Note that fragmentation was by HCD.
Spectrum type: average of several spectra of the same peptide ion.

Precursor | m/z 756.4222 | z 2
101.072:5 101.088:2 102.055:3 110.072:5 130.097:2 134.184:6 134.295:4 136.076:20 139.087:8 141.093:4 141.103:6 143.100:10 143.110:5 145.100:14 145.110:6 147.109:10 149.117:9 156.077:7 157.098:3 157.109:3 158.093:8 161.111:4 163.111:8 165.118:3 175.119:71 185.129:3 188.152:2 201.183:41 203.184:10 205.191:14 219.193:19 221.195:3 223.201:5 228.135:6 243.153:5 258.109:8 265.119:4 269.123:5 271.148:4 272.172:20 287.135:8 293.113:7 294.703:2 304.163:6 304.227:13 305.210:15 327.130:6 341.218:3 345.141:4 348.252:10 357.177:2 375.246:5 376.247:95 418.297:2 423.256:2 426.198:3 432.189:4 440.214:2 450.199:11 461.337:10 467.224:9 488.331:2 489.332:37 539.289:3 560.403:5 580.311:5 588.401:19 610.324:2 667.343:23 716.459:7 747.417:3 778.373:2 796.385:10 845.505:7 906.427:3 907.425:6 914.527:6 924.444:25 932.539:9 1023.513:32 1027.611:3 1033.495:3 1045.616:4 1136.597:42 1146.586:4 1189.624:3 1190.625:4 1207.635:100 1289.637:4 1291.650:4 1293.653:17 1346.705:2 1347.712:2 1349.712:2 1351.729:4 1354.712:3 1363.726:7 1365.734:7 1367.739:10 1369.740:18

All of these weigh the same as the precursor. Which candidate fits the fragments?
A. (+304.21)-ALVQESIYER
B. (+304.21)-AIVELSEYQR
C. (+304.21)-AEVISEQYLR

The answer is (+304.21)-ALVQESIYER, option A.

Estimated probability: 99%
Labelled peaks:
101.072	Imm-Q
102.055	Imm-E
136.076	Imm-Y
157.109	y1-18
158.093	y1-17
175.119	y1
228.135	internal-VQ
258.109	internal-QE
265.119	internal-YE-28
287.135	y2-17
293.113	internal-YE
304.163	y2
305.210	cleaved tag
327.130	internal-QES-18
341.218	internal-LVQ
345.141	internal-QES
348.252	a1
357.177	internal-VQE
376.247	b1
450.199	y3-17
461.337	a2
467.224	y3
489.332	b2
560.403	a3
580.311	y4
588.401	b3
667.343	y5
716.459	b4
747.417	prec-18^2+
778.373	y6-18
796.385	y6
845.505	b5
906.427	y7-18
907.425	y7-17
914.527	b6-18
924.444	y7
932.539	b6
1023.513	y8
1027.611	b7-18
1045.616	b7
1136.597	y9